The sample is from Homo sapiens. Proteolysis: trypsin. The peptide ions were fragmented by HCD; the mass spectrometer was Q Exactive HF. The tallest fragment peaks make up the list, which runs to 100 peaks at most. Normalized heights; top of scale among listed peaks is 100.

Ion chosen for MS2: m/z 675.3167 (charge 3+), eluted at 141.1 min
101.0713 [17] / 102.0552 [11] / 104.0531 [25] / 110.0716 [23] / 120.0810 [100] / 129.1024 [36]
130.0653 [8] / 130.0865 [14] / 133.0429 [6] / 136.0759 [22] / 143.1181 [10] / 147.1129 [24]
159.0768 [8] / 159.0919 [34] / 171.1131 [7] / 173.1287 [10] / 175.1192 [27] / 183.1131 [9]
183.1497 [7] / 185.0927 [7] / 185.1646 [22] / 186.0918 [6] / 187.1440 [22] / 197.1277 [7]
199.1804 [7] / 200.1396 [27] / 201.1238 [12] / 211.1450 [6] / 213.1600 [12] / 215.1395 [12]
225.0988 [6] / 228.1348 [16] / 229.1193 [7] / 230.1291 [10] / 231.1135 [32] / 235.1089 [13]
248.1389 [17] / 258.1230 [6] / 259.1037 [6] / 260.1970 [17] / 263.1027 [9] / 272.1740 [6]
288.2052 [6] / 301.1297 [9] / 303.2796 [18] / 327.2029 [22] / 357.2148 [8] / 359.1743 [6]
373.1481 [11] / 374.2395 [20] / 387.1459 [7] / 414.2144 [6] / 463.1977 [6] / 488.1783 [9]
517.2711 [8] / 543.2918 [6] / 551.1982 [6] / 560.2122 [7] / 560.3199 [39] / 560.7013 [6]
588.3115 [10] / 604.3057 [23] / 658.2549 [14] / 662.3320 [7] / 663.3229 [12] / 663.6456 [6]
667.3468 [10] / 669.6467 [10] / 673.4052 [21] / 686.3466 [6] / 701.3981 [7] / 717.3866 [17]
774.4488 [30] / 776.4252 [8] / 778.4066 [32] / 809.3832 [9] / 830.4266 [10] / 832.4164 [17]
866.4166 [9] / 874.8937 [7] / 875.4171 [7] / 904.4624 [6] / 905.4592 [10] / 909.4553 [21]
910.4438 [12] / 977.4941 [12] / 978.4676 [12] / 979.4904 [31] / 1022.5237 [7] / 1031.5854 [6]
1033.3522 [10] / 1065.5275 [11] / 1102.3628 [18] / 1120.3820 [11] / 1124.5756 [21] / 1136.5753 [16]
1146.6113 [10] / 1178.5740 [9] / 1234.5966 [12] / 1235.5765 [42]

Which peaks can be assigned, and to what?
101.0713: a1
104.0531: M immonium
110.0716: H immonium
120.0810: F immonium
129.1024: y1-H2O
130.0865: y1-NH3
133.0429: C(cam) immonium
147.1129: y1
159.0919: W immonium
248.1389: a2
258.1230: b2-H2O
259.1037: b2-NH3
260.1970: y2
357.2148: y3-NH3
374.2395: y3
387.1459: b6-H2O++
414.2144: int. LWN
488.1783: b8-H2O++
543.2918: y4-NH3
560.3199: y4
560.7013: b10-NH3++
669.6467: prec-NH3+++
673.4052: y5
774.4488: y6
809.3832: y14++
1031.5854: y9
1033.3522: b9-NH3
1120.3820: b10-NH3
1146.6113: y10

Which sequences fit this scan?
QFMC[Carbamidomethyl]SHSDGSLTLWNLK
Estimated probability: 99%
Likely co-fragmented peptide: GTGGVDTAATGGVFDISNLDR, charge 3, m/z 675.00; its peaks: b2 159.0768, y1 175.1192, y4 517.2711, y5 604.3057, y6 717.3866, y7 832.4164